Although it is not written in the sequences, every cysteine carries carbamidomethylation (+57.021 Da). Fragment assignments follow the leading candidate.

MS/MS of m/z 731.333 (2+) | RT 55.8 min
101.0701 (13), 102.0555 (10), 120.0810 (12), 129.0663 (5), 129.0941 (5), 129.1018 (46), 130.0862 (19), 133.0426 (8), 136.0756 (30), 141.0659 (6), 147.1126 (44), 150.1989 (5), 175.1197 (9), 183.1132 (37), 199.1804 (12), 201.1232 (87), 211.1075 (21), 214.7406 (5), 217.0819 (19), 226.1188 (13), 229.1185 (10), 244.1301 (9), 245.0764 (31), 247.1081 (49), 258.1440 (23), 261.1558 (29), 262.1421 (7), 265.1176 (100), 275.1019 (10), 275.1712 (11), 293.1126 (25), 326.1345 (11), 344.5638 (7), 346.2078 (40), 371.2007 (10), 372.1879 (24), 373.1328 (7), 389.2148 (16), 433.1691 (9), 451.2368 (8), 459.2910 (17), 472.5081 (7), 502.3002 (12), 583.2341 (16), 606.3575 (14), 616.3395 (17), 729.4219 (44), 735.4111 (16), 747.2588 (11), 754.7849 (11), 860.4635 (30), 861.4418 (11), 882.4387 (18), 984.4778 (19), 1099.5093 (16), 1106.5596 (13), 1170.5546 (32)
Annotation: y1 at 147.1126, y2 at 275.1712, y3 at 346.2078, y4 at 459.2910, y5 at 606.3575, y7 at 882.4387, b2 at 293.1126, y1-H2O at 129.1018, y1-NH3 at 130.0862, y2-NH3 at 258.1440, b2-H2O at 275.1019, a1 at 102.0555, a2 at 265.1176, immonium Q at 101.0701, immonium F at 120.0810, immonium Y at 136.0756
Potential peptides:
1) EYADTM[Oxidation]EFLAQK (0.99)
Modifications: oxidation on M6 | Molecular formula: C64H96N14O23S | Matched intensity: 38% | Cleavages seen: 7 of 11 | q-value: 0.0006 | Species: Drosophila melanogaster

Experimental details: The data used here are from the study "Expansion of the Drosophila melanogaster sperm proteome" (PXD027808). Origin (species): Drosophila melanogaster. Experimental condition: strain: w1118; material: sperm from seminal vesicles; time: 7 days old; medium: cornmeal medium. Digested with trypsin. The peptides were measured on Q Exactive.